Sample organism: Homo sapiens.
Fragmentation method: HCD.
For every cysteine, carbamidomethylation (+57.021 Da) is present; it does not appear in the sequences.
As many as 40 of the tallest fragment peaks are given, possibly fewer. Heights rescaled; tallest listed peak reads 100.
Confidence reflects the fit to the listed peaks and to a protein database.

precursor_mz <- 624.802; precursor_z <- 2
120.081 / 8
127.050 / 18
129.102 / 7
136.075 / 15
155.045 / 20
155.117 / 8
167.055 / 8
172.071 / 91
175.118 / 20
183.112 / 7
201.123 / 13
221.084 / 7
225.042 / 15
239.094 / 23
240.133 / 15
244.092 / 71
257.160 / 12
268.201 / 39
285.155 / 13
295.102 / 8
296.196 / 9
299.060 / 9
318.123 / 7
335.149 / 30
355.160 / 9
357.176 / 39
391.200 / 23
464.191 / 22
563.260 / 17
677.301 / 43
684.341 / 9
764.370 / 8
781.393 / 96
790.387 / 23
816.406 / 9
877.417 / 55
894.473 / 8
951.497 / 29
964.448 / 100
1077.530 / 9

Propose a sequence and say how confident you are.
GNISSLNVECR
Match confidence: 0.99

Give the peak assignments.
  155.045 b2-NH3
  172.071 b2
  175.118 y1
  183.112 internal IS-H2O
  201.123 internal IS
  257.160 a3
  285.155 b3
  318.123 y2-NH3
  335.149 y2
  355.160 b4-NH3
  464.191 y3
  563.260 y4
  677.301 y5
  790.387 y6
  877.417 y7
  964.448 y8
  1077.530 y9

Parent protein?
Poly(ADP-ribose) glycohydrolase (PARG, Q86W56), residues 388 to 398.

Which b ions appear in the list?
b2 and b3.

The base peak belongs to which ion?
That peak, m/z 964.448, is y8: the last 8 residues (SSLNVECR), charge 1+.